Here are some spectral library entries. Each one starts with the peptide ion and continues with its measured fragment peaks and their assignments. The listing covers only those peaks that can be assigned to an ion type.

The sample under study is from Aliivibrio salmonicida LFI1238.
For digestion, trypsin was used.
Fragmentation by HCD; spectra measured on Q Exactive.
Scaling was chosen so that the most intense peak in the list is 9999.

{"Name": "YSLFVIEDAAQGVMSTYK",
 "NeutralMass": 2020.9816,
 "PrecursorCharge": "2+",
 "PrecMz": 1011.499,
 "peakList": [[346.176, 9999, "b_3-18"], [1412.673, 5991, "y_13"], [1299.588, 5810, "y_12"], [629.296, 4631, "y_5"], [348.192, 4170, "internal SLF"], [785.386, 3881, "y_7"], [498.255, 3698, "y_4"], [1170.544, 3335, "y_11"], [364.186, 3154, "b_3"], [984.481, 3125, "y_9"], [261.160, 3027, "internal LF"], [251.102, 2878, "b_2"], [483.260, 2798, "a_4"], [1055.517, 2776, "y_10"], [247.144, 2612, "internal FV"], [1511.742, 2595, "y_14"], [310.176, 2561, "y_2"], [233.092, 2534, "b_2-18"], [447.260, 2427, "internal SLFV"], [219.149, 2229, "internal FV-28"], [511.255, 2186, "b_4"], [330.181, 2086, "internal SLF-18"], [201.123, 1889, "internal SL"], [147.113, 1794, "y_1"], [913.444, 1728, "y_8"], [360.227, 1726, "internal LFV"], [233.165, 1610, "internal LF-28"], [896.418, 1429, "y_8-17"], [223.107, 1257, "a_2"], [610.325, 1206, "b_5"], [411.224, 1194, "y_3"], [592.313, 1027, "b_5-18"], [582.329, 1007, "a_5"]]}
Posterior probability: 99%

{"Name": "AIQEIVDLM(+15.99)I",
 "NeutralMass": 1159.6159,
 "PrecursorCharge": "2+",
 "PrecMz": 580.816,
 "peakList": [[86.097, 9999, "imm. L/I"], [157.133, 2849, "a_2"], [101.071, 1384, "imm. Q"], [279.137, 1276, "y_2"], [185.128, 1111, "b_2"], [215.139, 923, "y_2-64"], [442.230, 873, "b_4"], [84.045, 824, "imm. E-18"], [132.102, 796, "y_1"], [258.108, 773, "internal QE"], [313.186, 685, "b_3"], [261.127, 468, "y_2-18"], [102.055, 458, "imm. E"], [371.192, 420, "internal IQE"], [328.186, 395, "internal IVD"], [201.123, 378, "internal DL-28"], [376.153, 369, "internal DLM(+15.99)"], [555.314, 314, "b_5"], [229.118, 282, "internal DL"], [242.150, 278, "internal IQ"]]}
Posterior probability: 99%

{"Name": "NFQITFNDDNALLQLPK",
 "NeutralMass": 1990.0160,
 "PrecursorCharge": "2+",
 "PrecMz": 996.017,
 "peakList": [[390.177, 9999, "b_3"], [244.166, 5634, "y_2"], [234.124, 3925, "a_2"], [262.119, 2905, "b_2"], [1488.771, 2470, "y_13"], [357.250, 2058, "y_3"], [1240.659, 1965, "y_11"], [242.150, 1955, "internal QI"], [373.151, 1684, "b_3-17"], [598.392, 1588, "y_5"], [276.134, 1444, "internal FQ"], [214.155, 1406, "internal QI-28"], [1387.725, 1328, "y_12"], [485.309, 1323, "y_4"], [503.262, 1007, "b_4"], [147.113, 995, "y_1"], [226.155, 975, "y_2-18"], [372.167, 889, "b_3-18"], [1602.859, 810, "y_14 isotope"], [896.558, 735, "y_8"], [1126.613, 731, "y_10"], [1601.859, 720, "y_14"], [1011.584, 693, "y_9"], [245.092, 671, "b_2-17"], [711.475, 669, "y_6"], [782.514, 615, "y_7"], [468.282, 593, "y_4-17"], [467.298, 531, "y_4-18"], [355.234, 520, "internal LLQ"]]}
Posterior probability: 99%

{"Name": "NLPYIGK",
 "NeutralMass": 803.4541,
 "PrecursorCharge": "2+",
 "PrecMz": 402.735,
 "peakList": [[86.097, 9999, "imm. L/I"], [200.139, 8027, "a_2"], [261.123, 2602, "internal PY"], [317.218, 1670, "y_3"], [70.066, 1667, "imm. P"], [129.102, 1622, "y_1-18"], [204.134, 1504, "y_2"], [577.334, 1495, "y_5"], [233.128, 1131, "internal PY-28"], [289.171, 1019, "y_5^2+"], [84.081, 763, "imm. K-17"], [228.134, 762, "b_2"], [147.113, 675, "y_1"], [480.281, 672, "y_4"], [374.207, 477, "internal LPY"], [186.124, 420, "y_2-18"], [87.056, 415, "a_1"], [130.086, 372, "y_1-17"]]}
Posterior probability: 99%

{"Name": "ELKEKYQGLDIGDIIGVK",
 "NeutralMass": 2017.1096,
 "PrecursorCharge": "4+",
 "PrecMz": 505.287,
 "peakList": [[416.286, 9999, "y_4"], [303.202, 9203, "y_3"], [201.123, 7514, "internal LD-28"], [147.113, 6708, "y_1"], [199.180, 6230, "internal II-28"], [143.118, 5190, "internal GL-28"], [215.139, 4858, "a_2"], [593.808, 4760, "b_10-18^2+"], [171.113, 4301, "internal GL"], [227.175, 3257, "internal II"], [602.814, 3110, "b_10^2+"], [701.419, 2910, "y_7"], [229.118, 2632, "internal LD"], [286.139, 2529, "internal GLD"], [644.397, 2330, "y_6"], [529.370, 2159, "y_5"], [246.181, 2023, "y_2"], [482.260, 1472, "b_4-18"], [284.196, 1402, "internal IIG"], [243.134, 1197, "b_2"]]}
Posterior probability: 99%